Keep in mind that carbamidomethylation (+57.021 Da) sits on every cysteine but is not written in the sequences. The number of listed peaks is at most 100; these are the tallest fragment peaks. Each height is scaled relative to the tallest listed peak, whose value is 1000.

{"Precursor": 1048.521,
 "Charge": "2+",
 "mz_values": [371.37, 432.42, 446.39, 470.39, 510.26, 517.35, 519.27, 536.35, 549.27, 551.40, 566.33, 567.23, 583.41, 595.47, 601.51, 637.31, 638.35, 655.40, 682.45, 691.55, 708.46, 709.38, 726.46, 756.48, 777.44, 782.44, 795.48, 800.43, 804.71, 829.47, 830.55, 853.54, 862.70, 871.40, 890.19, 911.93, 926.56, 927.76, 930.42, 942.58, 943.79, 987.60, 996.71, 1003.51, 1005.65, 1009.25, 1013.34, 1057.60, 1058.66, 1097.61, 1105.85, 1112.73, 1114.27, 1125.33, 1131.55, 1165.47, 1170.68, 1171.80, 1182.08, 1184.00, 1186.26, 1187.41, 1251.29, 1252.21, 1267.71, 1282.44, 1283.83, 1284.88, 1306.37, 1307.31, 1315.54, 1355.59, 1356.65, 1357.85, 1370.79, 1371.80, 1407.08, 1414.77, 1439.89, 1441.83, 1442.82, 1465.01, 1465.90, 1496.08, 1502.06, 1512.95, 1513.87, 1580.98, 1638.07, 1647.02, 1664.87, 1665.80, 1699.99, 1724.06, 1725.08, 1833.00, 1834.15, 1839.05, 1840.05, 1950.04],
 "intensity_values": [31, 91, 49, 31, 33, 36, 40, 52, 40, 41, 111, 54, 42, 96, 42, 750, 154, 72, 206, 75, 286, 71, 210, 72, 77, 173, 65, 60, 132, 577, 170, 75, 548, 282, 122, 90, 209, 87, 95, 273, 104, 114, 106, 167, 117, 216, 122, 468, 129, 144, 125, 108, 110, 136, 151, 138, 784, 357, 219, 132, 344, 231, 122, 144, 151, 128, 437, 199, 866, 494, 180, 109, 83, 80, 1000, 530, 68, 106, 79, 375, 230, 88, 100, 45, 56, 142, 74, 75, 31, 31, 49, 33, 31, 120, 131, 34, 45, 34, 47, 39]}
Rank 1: EQDPNAASLLDIFSYWVK - almost certain
Modifications: none
Formula: C97H142N22O30
From protein: Nucleolar and coiled-body phosphoprotein 1 (NOLC1, A0A8V0Z6M3)
Residues: 39-56
Measured neutral mass: 2095.027 Da
Ion assignments: y3 432.42, b4 470.39, b5-H2O 566.33, y4 595.47, b6-H2O 637.31, b6 655.40, y5 682.45, b7-H2O 708.46, b7 726.46, b8-H2O 795.48, y6 829.47, y6 isotope 830.55, y15-H2O++ 853.54, y15++ 862.70, b9 926.56, y7 942.58, y8 1057.60, y8 isotope 1058.66, y9 1170.68, y9 isotope 1171.80, b12 1267.71, y10 1283.83, y10 isotope 1284.88, y11 1370.79, y11 isotope 1371.80, b13 1414.77, y12 1441.83, y12 isotope 1442.82, y13 1512.95, y13 isotope 1513.87, b15 1664.87, b15 isotope 1665.80, y15 1724.06, y15 isotope 1725.08, b16-H2O 1833.00, b16-H2O isotope 1834.15, y16 1839.05, y16 isotope 1840.05

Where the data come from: The sample analysed here came from Gallus gallus. The proteins underwent trypsin digestion. Instrument for these spectra: LTQ Orbitrap Velos. Low-resolution MS/MS; allow 0.5 m/z on fragment masses.